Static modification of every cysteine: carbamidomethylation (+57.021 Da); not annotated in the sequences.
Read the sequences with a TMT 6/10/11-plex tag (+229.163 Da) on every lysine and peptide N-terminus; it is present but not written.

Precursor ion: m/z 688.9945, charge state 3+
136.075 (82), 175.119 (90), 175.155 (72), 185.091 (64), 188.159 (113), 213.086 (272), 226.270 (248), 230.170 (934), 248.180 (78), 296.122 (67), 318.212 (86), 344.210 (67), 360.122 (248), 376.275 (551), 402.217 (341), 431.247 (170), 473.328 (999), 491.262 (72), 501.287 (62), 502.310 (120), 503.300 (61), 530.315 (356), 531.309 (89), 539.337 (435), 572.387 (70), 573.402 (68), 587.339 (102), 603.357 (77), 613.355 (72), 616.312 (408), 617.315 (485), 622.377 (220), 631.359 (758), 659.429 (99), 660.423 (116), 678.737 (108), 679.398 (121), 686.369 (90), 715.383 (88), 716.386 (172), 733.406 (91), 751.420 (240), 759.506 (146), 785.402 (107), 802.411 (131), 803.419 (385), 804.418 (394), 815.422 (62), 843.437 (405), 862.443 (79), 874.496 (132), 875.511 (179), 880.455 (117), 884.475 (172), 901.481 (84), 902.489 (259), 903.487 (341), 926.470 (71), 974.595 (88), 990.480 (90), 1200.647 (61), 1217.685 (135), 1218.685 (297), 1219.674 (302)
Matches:
1. NSVTPDM[Oxidation]MEEM[Oxidation]YK (fairly confident, 85%)
2. NSVTPDMM[Oxidation]EEM[Oxidation]YK (doubtful, 15%)
Chemical formula: C81[13C]8H143N17[15N]2O30S3 | Precursor error: -0.1 ppm | Cleavages seen: 10 of 12 | Protein: Large ribosomal subunit protein uL18 (RPL5, P46777) | Protein positions: 229-241 | Neutral mass: 2063.962 Da
Peak labels for the leading candidate: 230.170 -> whole tag | 631.359 -> b4 | 376.275 -> y1 | 539.337 -> y2 | 843.437 -> b6 | 530.315 -> b3 | 360.122 -> int. PDM[Oxidation] | 751.420 -> y4-CH4SO | 622.377 -> y3-CH4SO | 431.247 -> b2 | 502.310 -> a3 | 880.455 -> y5-CH4SO | 990.480 -> b7 | 686.369 -> y3 | 136.075 -> imm Y | 613.355 -> b4-H2O | 926.470 -> b7-CH4SO | 344.210 -> b1 | 815.422 -> y4

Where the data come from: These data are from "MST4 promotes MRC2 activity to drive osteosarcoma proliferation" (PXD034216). In terms of species, the sample is from Homo sapiens. Sample details: strain: SaOS-2; material: osteosarcoma cells; tmt mix: MST4 overexpression and empty vector control, three replicates each. Cleavage enzyme: trypsin. Data were collected with HCD fragmentation on Orbitrap Fusion.